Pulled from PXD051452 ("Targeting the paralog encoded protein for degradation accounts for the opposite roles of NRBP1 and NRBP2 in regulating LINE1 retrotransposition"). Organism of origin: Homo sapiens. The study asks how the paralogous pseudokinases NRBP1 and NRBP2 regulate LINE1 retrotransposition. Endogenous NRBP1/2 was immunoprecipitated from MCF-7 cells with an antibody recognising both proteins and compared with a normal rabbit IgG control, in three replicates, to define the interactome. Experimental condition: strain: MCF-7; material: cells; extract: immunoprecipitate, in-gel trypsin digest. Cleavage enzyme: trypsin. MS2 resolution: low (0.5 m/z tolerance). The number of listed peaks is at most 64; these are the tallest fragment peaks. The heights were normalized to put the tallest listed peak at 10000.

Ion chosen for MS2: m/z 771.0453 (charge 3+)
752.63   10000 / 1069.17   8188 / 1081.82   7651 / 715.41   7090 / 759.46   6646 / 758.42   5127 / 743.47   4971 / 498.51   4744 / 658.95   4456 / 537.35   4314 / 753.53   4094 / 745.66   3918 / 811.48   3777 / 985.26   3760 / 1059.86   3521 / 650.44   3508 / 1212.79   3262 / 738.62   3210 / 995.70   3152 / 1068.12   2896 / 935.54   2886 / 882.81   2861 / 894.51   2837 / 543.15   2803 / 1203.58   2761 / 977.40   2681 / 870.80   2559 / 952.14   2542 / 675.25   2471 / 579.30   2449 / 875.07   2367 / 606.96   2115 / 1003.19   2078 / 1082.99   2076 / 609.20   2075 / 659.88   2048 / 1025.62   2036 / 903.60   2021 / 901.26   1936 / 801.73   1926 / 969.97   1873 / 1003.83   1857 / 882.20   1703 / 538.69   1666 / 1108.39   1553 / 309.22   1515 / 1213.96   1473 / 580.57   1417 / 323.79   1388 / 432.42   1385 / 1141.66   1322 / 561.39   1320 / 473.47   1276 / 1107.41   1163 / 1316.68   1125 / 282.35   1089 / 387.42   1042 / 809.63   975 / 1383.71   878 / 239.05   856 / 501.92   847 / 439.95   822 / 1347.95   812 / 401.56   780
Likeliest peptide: AEAM[+15.9949]SGHIDQFLIATFM[+15.9949]QLR
Confidence: 90%
Mods: oxidation on M4 and oxidation on M17 | Formula: C101H159N27O31S2 | Monoisotopic mass: 2310.1137 Da | Mass error: +0.2 ppm | Share of listed intensity explained: 25% | Cleavages seen: 8 of 19 | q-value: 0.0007 | Source protein: Cytoskeleton-associated protein 5 (CKAP5, Q14008) | Taxon: Homo sapiens | Precursor neutral mass: 2310.114 Da | Residues the ladder does not order: A1-S5, G6-D9, Q10-F11, F16-L19
Assignments:
m/z 1069.17: b19++
m/z 715.41: b13++
m/z 498.51: y8++
m/z 658.95: b12++
m/z 811.48: y6
m/z 995.70: y8
m/z 1203.58: b11
m/z 875.07: y14++ or b16++
m/z 903.60: y15++
m/z 801.73: b15++
m/z 1316.68: b12
m/z 282.35: y4++ or b6++
m/z 1383.71: y11